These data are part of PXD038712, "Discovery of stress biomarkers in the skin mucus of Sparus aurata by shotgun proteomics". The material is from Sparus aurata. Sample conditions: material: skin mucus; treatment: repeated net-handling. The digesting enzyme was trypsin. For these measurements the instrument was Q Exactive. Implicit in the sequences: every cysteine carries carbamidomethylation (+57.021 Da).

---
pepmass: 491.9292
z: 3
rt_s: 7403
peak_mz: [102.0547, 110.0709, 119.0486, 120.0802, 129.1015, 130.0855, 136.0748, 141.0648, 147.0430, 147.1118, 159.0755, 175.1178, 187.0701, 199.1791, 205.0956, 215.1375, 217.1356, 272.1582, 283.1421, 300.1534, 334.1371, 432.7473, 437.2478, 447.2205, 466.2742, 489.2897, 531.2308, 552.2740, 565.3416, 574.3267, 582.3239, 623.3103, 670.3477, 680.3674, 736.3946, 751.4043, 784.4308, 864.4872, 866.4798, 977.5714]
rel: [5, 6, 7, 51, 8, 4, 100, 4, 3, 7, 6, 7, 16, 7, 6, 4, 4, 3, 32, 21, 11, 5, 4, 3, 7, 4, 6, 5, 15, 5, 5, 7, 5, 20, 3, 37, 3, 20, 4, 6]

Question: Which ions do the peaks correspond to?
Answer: y1 +K at 147.1118, y3 +YR at 466.2742, y4 +V at 565.3416, y5 +D at 680.3674, y6 +A at 751.4043, y7 +L at 864.4872, y7^2 at 432.7473, y8 +L at 977.5714, y8^2 at 489.2897, y10^2 +GE at 582.3239, y1-H2O at 129.1015, y1-NH3 at 130.0855, a2 at 283.1421, GE-CO internal at 159.0755, GE internal at 187.0701, FG internal at 205.0956, GEL internal at 300.1534, FGE internal at 334.1371, FGEL internal at 447.2205, imm E at 102.0547, imm F at 120.0802, imm Y at 136.0748

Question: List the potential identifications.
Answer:
1. YFGELLADVYRK	99%

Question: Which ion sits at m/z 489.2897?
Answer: The peak at m/z 489.2897 is the ion y8^2, which here means the last 8 residues (LLADVYRK), charge 2+.

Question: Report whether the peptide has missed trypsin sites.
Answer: No cut occurred after R11, so the count is 1.

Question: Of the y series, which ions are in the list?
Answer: y1, y3, y4, y5, y6, y7, y8 and y10.